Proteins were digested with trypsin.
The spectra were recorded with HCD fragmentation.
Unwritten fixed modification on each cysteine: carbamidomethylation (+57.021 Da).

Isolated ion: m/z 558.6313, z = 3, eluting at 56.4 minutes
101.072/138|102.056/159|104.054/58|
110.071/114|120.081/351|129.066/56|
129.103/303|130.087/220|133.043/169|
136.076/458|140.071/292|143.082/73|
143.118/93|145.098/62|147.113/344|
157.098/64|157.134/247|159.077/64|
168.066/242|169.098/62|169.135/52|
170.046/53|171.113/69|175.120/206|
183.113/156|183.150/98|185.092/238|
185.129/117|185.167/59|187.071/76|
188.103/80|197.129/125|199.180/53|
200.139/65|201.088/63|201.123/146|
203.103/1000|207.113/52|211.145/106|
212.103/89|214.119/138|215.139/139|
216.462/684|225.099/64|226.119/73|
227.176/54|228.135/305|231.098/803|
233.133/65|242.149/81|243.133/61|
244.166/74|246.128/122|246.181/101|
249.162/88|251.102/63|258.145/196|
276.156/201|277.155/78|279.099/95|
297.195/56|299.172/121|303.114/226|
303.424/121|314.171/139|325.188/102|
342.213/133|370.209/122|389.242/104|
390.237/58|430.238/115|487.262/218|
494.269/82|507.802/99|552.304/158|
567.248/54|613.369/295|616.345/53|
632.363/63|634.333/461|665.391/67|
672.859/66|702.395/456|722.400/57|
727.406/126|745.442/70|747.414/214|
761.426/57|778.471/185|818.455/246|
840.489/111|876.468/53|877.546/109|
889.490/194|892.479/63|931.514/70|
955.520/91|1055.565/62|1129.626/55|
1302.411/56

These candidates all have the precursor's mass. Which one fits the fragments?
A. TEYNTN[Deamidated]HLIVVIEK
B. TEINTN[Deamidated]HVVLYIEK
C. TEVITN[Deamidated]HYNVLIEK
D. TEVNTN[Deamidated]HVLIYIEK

D

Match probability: 0.85
Competing matches: TEVN[Deamidated]TNHVLIYIEK [0.10]
Annotated peaks (first sequence): y1 147.11; y2 276.16; y3 389.24; y4 552.30; y5 665.39; y6 778.47; y7 877.55; y8++ 507.80; y9 1129.63; y11++ 672.86; y12++ 722.40; b2 231.10; y1-H2O 129.10; y1-NH3 130.09; y2-H2O 258.15; a2 203.10; internal LIY 390.24; immonium E 102.06; immonium H 110.07; immonium Y 136.08